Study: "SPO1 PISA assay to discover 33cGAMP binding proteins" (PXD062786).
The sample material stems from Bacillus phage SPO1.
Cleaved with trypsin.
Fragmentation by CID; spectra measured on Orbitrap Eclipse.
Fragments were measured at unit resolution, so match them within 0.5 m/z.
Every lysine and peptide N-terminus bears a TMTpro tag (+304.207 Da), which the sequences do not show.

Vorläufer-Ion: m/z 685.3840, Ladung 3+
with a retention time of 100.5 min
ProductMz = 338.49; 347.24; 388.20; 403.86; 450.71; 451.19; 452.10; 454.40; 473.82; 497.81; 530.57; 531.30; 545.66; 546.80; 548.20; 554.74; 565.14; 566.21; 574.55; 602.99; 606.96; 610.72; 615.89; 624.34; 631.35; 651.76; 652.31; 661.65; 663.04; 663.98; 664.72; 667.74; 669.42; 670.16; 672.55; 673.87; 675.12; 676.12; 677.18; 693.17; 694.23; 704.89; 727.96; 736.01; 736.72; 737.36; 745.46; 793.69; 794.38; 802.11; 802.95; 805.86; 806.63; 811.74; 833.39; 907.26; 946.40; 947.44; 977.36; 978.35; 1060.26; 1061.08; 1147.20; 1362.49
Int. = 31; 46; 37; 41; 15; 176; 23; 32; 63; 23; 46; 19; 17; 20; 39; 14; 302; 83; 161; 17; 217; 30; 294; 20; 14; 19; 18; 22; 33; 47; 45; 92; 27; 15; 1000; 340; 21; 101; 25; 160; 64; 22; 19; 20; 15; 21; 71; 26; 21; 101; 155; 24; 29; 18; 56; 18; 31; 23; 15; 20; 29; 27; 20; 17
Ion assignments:
y1+ 451.19
y2+ 565.14
y3+ 693.17
y3++ 347.24
y4++ 403.86
y6++ 497.81
b5+ 833.39
b6+ 946.40
b6++ 473.82
b7+ 1060.26
b7++ 530.57
b8++ 574.55
b11++ 745.46
b12++ 802.11
y2-NH3+ 548.20
b9-H2O++ 615.89
b10-H2O++ 672.55
y1+ M+1 452.10
y2+ M+1 566.21
y3+ M+1 694.23
b6+ M+1 947.44
Sequence: GNVEELNSTLQNK, firm
Modified residues: only the fixed ones | Calculated monoisotopic mass: 2053.1301 Da | Precursor error: +0.0 ppm | Explained intensity: 61% | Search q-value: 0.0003 | Order not shown by the fragments: G1-E5